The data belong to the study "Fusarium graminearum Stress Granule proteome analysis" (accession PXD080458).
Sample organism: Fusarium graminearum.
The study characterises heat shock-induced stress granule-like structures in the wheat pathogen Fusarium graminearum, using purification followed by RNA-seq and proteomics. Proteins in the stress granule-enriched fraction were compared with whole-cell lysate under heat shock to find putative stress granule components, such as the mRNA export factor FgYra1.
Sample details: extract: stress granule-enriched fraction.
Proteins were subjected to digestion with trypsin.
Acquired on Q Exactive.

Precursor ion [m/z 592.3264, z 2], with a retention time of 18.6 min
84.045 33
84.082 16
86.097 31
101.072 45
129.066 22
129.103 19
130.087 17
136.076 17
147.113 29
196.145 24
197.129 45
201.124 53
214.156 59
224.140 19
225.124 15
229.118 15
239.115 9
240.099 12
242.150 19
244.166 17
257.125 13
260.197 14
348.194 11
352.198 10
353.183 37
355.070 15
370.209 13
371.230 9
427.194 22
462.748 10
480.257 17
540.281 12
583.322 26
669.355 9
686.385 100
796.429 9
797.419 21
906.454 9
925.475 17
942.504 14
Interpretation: QIQQPSNQIK, probability 0.99
Theoretical neutral mass: 1182.6357 Da; Error: +2.2 ppm; Backbone bonds with an ion: 5 of 9; Neutral mass: 1182.638 Da; Residues the ladder does not order: Q1-I2, P5-Q8
Assignments: [(147.113, "y1"), (260.197, "y2"), (686.385, "y6"), (942.504, "y8"), (242.150, "b2"), (370.209, "b3"), (129.103, "y1-H2O"), (130.087, "y1-NH3"), (371.230, "y3-NH3"), (669.355, "y6-NH3"), (796.429, "y7-H2O"), (797.419, "y7-NH3"), (925.475, "y8-NH3"), (462.748, "y8-H2O++"), (224.140, "b2-H2O"), (225.124, "b2-NH3"), (352.198, "b3-H2O"), (353.183, "b3-NH3"), (480.257, "b4-H2O"), (101.072, "a1"), (214.156, "a2"), (583.322, "p-H2O++"), (257.125, "int. QQ"), (427.194, "int. QPSN"), (540.281, "int. PSNQI"), (84.045, "imm(Q-NH3)"), (84.082, "imm(K-NH3)"), (86.097, "imm(L/I)")]